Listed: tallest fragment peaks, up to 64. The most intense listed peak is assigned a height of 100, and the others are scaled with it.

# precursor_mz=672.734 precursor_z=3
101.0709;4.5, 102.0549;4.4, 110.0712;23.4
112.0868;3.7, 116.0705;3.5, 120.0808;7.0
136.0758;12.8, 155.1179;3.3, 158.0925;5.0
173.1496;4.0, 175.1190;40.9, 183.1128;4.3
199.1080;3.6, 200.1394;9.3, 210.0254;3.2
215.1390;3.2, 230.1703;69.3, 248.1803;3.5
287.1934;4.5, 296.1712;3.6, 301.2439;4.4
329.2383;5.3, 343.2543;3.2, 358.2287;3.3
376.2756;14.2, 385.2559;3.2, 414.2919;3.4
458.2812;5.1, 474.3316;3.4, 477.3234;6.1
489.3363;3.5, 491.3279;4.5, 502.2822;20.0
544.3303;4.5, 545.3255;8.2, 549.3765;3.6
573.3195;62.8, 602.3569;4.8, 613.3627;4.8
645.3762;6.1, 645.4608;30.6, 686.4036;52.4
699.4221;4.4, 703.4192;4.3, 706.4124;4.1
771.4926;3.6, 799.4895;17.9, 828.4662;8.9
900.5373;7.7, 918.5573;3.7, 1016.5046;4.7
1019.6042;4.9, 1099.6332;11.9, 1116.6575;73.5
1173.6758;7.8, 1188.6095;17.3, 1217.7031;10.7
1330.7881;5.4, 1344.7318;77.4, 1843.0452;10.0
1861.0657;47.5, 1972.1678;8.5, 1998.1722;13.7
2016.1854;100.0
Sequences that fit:
#1 (+229.16)-GSQALLTPTSADK(+229.16)LR | 99%
Modified residues: a TMT 6/10/11-plex tag on the N-terminus and a TMT 6/10/11-plex tag on K13
Formula: C82[13C]8H156N22[15N]2O27
Matched intensity: 59%
Backbone bonds with an ion: 10 of 14
Protein match: 2-hydroxyacyl-CoA lyase 2 (ILVBL, A1L0T0)
Position in protein: 291-305
Organism: Homo sapiens
Neutral mass: 2015.180 Da
Order not fixed by the main ion series: S2-Q3, S10-D12, K13-L14
Matched peaks: 101.0709 = immonium Q | 112.0868 = immonium R-NH3 | 158.0925 = y1-NH3 | 175.1190 = y1 | 230.1703 = tag ion | 287.1934 = b1 | 502.2822 = b3 | 544.3303 = internal-ADK(+229.16) | 545.3255 = a4 | 573.3195 = b4 | 645.4608 = y3 | 686.4036 = b5 | 771.4926 = a6 | 799.4895 = b6 | 900.5373 = b7 | 918.5573 = y6 | 1019.6042 = y7 | 1099.6332 = y8-NH3 | 1116.6575 = y8 | 1217.7031 = y9 | 1330.7881 = y10 | 2016.1854 = prec

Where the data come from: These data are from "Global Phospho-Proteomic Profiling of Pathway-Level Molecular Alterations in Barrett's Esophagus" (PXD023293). Material from Homo sapiens was analysed. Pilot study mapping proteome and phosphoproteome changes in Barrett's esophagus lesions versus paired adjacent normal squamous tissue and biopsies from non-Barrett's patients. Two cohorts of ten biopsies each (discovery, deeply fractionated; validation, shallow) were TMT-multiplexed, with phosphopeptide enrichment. The sample: material: esophageal biopsy; multiplexed: Barrett's esophagus, paired adjacent normal and non-Barrett's control biopsies. The peptides come from proteins digested with trypsin. Mass spectrometer: Q Exactive HF-X. Charge deconvolution was applied to those fragments whose charge was readable.